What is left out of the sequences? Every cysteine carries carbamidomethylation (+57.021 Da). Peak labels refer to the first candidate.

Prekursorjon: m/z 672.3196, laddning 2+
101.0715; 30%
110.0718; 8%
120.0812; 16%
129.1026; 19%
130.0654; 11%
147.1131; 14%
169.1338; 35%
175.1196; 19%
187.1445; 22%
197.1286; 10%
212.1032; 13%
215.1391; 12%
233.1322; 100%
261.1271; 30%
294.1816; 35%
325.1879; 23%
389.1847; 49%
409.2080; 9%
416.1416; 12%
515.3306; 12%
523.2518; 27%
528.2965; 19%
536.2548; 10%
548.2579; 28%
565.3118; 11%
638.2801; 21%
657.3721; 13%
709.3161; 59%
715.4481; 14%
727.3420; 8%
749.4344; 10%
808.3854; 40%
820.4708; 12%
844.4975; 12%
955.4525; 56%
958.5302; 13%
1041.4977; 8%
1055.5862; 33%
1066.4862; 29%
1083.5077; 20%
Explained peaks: {"y1 +K": 147.1131, "y2 +F": 294.1816, "y3 +D": 409.2080, "y4 +N": 523.2518, "y5 +D": 638.2801, "y6 +A": 709.3161, "y7 +V": 808.3854, "y8 +F": 955.4525, "y9 +Q": 1083.5077, "b2 +M[+15.9949]L": 261.1271, "b3 +Q": 389.1847, "b4 +F": 536.2548, "y1-H2O": 129.1026, "y9-NH3": 1066.4862, "b2-CH4SO": 197.1286, "b3-CH4SO": 325.1879, "a2": 233.1322, "int ADND": 416.1416, "imm Q": 101.0715, "imm F": 120.0812}
Likeliest peptide: M[+15.9949]LQFVADNDFK (prob. 99%)
Modified residues: oxidation on M1 | Precursor mass error: +1.4 ppm | Explained intensity: 66% | Bond coverage: 9 of 10 | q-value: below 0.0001 | Residues whose order the peaks leave open: M1-L2

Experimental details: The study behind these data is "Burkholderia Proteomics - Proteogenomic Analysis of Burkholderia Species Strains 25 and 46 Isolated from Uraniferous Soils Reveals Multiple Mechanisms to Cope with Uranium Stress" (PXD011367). The sample was prepared from Burkholderia sp. H5.7(2011). The proteins underwent trypsin digestion. Spectra from Q Exactive.